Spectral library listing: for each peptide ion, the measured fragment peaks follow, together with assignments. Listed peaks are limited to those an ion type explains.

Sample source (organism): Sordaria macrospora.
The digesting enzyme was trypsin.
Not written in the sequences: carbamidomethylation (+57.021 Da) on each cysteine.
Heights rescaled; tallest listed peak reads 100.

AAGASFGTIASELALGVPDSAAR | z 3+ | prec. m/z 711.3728
157.1342=1 internal IA-CO
171.1132=2 internal LG
175.1190=4 y1
185.1279=2 internal IA
199.0717=2 internal SE-H2O
200.1032=4 b3
213.0875=2 internal PD
217.0820=1 internal SE
243.1439=2 a4
271.1404=2 b4
358.1739=2 b5
401.2052=2 internal IASE
404.2241=25 y4
505.2391=2 b6
519.2502=5 y5
599.2799=5 y6-NH3
616.3046=100 y6
645.2942=2 b8-H2O
663.3104=2 b8
715.3755=13 y7
758.3840=7 b9-H2O
772.3945=77 y8
776.3992=4 b9
829.4191=4 b10-H2O
847.4344=4 b10
885.4785=22 y9
916.4513=6 b11-H2O
956.5126=14 y10
1045.4899=18 b12-H2O
1063.5026=17 b12
1158.5809=4 b13-H2O
1176.5850=6 b13
1229.6143=3 b14-H2O
1247.6108=3 b14
Certainty: high

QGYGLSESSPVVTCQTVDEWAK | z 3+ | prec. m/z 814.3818
169.1336=22 internal PV-CO
197.1286=20 internal PV
201.1238=11 y2-NH3
218.1501=24 y2
245.0776=6 internal DE
262.0853=19 internal TC
289.0956=15 internal CQ
296.1962=9 internal PVV
332.1244=12 b3-NH3
349.1505=8 b3
389.1440=32 b4-NH3
404.2292=30 y3
445.1943=5 internal TVDE
502.2295=26 b5-NH3
515.2588=10 y4-H2O
519.2568=11 b5
533.2719=33 y4
560.2482=9 y9-NH3^2
589.2648=13 b6-NH3
648.2989=56 y5
717.3237=8 b7-H2O
718.3057=7 b7-NH3
747.3662=51 y6
758.3658=6 y13-NH3^2
804.3492=15 b8-H2O
848.4126=85 y7
891.3826=67 b9-H2O
909.3964=34 b9
958.4592=10 y8-H2O
959.4525=48 y8-NH3
976.4725=49 y8
988.4358=13 b10-H2O
1006.4448=10 b10
1087.5065=32 b11-H2O
1105.5151=56 b11
1118.4875=8 y9-H2O
1136.4968=61 y9
1187.5681=8 b12-NH3
1204.5872=11 b12
1237.5494=100 y10
1288.6035=6 b13-NH3
1336.6152=46 y11
Certainty: high